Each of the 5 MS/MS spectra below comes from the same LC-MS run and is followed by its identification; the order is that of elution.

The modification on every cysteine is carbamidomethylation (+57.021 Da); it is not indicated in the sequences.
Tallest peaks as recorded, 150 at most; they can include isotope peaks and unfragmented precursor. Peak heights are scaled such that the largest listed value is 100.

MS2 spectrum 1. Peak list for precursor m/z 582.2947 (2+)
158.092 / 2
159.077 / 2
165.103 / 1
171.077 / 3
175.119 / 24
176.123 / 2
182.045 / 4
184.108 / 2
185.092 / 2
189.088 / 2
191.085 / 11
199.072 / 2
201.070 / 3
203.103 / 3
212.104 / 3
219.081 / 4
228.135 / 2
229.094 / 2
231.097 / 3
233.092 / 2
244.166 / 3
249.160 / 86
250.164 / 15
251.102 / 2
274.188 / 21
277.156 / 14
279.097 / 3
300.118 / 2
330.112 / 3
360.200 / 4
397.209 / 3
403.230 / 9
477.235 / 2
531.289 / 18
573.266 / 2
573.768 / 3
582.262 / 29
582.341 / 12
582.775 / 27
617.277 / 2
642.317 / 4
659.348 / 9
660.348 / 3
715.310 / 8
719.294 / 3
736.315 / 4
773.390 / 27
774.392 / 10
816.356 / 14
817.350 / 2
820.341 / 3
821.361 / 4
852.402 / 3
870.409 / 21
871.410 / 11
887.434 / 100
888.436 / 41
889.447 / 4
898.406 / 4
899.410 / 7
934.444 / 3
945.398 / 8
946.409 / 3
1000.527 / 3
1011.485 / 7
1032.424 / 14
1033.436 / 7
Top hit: YINNQQEVR - 99%
Chemical formula: C49H78N16O17 | Calculated monoisotopic mass: 1162.5731 Da | Measured neutral mass: 1162.575 Da
Interpreted peaks: 158.09 y1-NH3 | 175.12 y1 | 176.12 y1 iso1 | 228.14 internal IN | 229.09 internal NN | 249.16 a2 | 250.16 a2 iso1 | 274.19 y2 | 277.16 b2 | 403.23 y3 | 531.29 y4 | 642.32 y5-NH3 | 659.35 y5 | 660.35 y5 iso1 | 773.39 y6 | 774.39 y6 iso1 | 870.41 y7-NH3 | 871.41 y7-NH3 iso1 | 887.43 y7 | 888.44 y7 iso1 | 889.45 y7 iso2 | 1000.53 y8

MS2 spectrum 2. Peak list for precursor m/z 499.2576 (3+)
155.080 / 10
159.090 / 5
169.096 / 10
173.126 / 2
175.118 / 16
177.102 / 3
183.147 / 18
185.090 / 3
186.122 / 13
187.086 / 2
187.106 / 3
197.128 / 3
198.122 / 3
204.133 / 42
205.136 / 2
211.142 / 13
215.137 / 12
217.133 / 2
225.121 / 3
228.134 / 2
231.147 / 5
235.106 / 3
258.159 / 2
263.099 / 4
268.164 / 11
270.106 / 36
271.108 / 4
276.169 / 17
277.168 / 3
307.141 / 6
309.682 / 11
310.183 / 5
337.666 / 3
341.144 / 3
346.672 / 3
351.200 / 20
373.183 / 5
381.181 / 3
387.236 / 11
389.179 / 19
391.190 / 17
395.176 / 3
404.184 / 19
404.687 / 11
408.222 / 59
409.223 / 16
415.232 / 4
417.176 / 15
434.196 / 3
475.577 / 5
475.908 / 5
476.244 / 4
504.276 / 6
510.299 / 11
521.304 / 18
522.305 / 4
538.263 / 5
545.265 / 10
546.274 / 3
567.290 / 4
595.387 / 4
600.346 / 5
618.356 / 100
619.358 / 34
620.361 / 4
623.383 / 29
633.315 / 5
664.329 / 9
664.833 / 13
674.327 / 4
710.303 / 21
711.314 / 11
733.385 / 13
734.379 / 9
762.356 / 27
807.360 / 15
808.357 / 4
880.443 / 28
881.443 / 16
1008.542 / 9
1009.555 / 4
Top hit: APGDFKFDPLGFGK - 99%
Chemical formula: C72H102N16O19 | Calculated monoisotopic mass: 1494.7507 Da | Measured neutral mass: 1494.751 Da
Interpreted peaks: 155.08 internal PG | 169.10 b2 | 183.15 internal PL-CO | 186.12 y2-H2O | 187.11 y2-NH3 | 198.12 a3 | 204.13 y2 | 205.14 y2 iso1 | 211.14 internal PL | 235.11 internal DF-CO | 263.10 internal DF | 268.16 internal PLG | 270.11 internal PGD | 271.11 internal PGD iso1 | 276.17 internal FK | 309.68 y6^2 | 310.18 y6^2 iso1 | 341.14 b4 | 351.20 y3 | 373.18 b7-H2O^2 | 391.19 y4-NH3 | 408.22 y4 | 409.22 y4 iso1 | 415.23 internal PLGF | 417.18 internal PGDF | 475.58 y13^3 | 475.91 y13^3 iso1 | 476.24 y13^3 iso2 | 504.28 y5-NH3 | 521.30 y5 | 522.31 y5 iso1 | 538.26 internal DFKF | 545.27 internal PGDFK | 618.36 y6 | 619.36 y6 iso1 | 620.36 y6 iso2 | 664.33 y12^2 | 664.83 y12^2 iso1 | 733.39 y7 | 880.44 y8 | 881.44 y8 iso1 | 1008.54 y9 | 1009.56 y9 iso1

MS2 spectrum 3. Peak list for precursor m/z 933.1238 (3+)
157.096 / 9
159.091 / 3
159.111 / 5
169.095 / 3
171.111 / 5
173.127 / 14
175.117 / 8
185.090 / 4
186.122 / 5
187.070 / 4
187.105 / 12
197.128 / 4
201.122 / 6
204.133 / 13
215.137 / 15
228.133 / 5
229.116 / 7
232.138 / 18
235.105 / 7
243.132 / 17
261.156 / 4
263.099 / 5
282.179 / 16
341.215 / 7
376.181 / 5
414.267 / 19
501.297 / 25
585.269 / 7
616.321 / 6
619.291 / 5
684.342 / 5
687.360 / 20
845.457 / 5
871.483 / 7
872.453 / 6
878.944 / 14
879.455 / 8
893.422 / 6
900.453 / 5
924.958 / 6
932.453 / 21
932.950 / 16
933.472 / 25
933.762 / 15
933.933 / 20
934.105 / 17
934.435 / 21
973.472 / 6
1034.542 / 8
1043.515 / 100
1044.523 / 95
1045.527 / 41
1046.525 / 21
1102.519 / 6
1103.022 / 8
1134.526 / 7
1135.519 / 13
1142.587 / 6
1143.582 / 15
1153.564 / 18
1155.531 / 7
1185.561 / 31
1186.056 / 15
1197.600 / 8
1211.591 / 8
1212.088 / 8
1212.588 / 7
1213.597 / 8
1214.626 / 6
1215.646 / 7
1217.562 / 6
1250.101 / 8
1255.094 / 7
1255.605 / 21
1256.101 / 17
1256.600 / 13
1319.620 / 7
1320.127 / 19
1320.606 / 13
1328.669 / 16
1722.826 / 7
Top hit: VSLETGM[Oxidation]TQLGGHCIYYALADSPLGK - 90%
Chemical formula: C122H193N31O40S2 | Calculated monoisotopic mass: 2796.3463 Da | Measured neutral mass: 2796.350 Da
Interpreted peaks: 159.11 y3^2 | 169.10 b2-H2O | 186.12 y2-H2O | 187.11 b2 | 204.13 y2 | 228.13 internal LGG | 282.18 b3-H2O | 414.27 y4 | 501.30 y5 | 616.32 y6 | 687.36 y7 | 871.48 y9 | 973.47 y18-NH3^2 | 1034.54 y10 | 1134.53 y21^2 | 1197.60 y11

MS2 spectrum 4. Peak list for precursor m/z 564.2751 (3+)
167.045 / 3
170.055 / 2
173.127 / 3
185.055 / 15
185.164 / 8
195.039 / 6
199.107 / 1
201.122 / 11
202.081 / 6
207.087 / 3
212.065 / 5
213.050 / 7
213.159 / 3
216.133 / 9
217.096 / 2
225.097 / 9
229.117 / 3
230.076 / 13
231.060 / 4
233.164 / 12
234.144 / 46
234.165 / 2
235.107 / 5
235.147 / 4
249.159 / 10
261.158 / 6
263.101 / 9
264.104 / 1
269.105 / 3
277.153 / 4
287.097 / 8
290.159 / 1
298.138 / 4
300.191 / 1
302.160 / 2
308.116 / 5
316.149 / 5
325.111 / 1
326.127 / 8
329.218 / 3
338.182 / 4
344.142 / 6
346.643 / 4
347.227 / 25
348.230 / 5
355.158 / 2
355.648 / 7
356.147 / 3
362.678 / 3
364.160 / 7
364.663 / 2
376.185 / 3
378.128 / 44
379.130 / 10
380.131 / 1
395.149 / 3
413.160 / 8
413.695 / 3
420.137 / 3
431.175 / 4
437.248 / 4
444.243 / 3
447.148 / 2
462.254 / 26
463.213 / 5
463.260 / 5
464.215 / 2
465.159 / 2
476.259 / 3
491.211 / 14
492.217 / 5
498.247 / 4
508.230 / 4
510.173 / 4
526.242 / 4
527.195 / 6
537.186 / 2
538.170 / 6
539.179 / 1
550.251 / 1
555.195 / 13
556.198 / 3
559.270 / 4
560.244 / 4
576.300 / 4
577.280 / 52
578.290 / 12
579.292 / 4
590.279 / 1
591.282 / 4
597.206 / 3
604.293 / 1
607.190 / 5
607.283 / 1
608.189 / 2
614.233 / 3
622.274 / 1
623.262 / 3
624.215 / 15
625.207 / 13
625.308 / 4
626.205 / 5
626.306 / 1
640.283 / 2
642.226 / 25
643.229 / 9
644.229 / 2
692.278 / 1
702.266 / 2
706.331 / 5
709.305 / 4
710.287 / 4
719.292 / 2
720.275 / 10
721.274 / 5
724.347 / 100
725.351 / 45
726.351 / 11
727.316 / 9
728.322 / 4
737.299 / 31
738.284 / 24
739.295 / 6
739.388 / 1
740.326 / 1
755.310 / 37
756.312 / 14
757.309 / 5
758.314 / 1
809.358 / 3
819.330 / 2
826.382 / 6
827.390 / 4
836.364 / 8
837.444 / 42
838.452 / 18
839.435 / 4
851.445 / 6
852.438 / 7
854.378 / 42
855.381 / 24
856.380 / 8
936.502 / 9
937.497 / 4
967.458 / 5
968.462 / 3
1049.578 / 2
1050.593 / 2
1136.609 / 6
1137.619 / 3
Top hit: DNGMHALVIYDDLSK - 99%
Chemical formula: C73H115N19O25S | Calculated monoisotopic mass: 1689.8032 Da | Measured neutral mass: 1689.803 Da
Interpreted peaks: 202.08 a2 | 212.07 b2-H2O | 213.05 b2-NH3 | 216.13 y2-H2O | 230.08 b2 | 234.14 y2 | 235.15 y2 iso1 | 287.10 b3 | 298.14 internal DLS-H2O | 316.15 internal DLS | 326.13 internal GMH | 329.22 y3-H2O | 344.14 internal DDL | 347.23 y3 | 348.23 y3 iso1 | 431.18 internal DDLS | 444.24 y4-H2O | 462.25 y4 | 463.26 y4 iso1 | 537.19 b5-H2O | 538.17 b5-NH3 | 555.20 b5 | 556.20 b5 iso1 | 559.27 y5-H2O | 577.28 y5 | 1136.61 y10 | 1137.62 y10 iso1

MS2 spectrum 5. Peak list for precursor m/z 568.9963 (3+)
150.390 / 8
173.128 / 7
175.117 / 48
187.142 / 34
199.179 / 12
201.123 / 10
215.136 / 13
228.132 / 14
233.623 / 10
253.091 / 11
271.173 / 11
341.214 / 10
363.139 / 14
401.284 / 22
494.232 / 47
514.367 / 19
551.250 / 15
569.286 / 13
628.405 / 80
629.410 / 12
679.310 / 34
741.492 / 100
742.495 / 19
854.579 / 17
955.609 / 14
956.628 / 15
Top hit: HDQIGQATLLNLLLR - 99%
Chemical formula: C75H129N23O22 | Calculated monoisotopic mass: 1703.9683 Da | Measured neutral mass: 1703.967 Da
Interpreted peaks: 175.12 y1 | 187.14 internal TL-CO | 215.14 internal TL | 228.13 internal LN | 253.09 b2 | 271.17 y2-NH3 | 341.21 internal LLN | 363.14 b3-H2O | 401.28 y3 | 494.23 b4 | 514.37 y4 | 551.25 b5 | 628.41 y5 | 629.41 y5 iso1 | 679.31 b6 | 741.49 y6 | 742.50 y6 iso1 | 854.58 y7

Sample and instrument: Digestion enzyme: trypsin. Recorded on Q Exactive.